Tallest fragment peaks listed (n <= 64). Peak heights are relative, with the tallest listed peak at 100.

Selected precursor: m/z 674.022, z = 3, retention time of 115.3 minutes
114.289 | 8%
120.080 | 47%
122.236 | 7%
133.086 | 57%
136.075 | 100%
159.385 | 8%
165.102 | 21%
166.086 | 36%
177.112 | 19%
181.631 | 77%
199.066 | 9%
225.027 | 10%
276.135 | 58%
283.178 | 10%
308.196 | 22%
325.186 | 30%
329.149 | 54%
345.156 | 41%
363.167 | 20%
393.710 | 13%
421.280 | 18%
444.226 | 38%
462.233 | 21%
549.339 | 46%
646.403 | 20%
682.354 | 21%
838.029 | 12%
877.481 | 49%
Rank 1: FQSVPVQAGQTPPLLQYF, highly likely
Modifications: none | Formula: C96H142N22O26 | Intensity explained: 67% | Bonds covered: 6 of 17 | Precursor neutral mass: 2019.044 Da | Stretches of unproven order: F1-Q2, P5-T11, P12-Q16
Interpreted peaks:
120.08	imm. F
136.08	imm. Y
166.09	y1
276.14	b2
308.20	internal PPL
325.19	internal PVQ
329.15	y2
345.16	b3-H2O
363.17	b3
421.28	internal PPLL
444.23	b4-H2O
462.23	b4
549.34	internal PPLLQ
877.48	y7

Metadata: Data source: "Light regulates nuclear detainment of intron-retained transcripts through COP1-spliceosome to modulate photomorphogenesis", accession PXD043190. Organism(s): Arabidopsis thaliana. Recorded for this sample: genotype: DCS2 overexpression (YFP tag); treatment: immunoprecipitation bait DCS2 (YFP tag). Protease: trypsin. The spectra come from Orbitrap Fusion, and fragmentation was by HCD.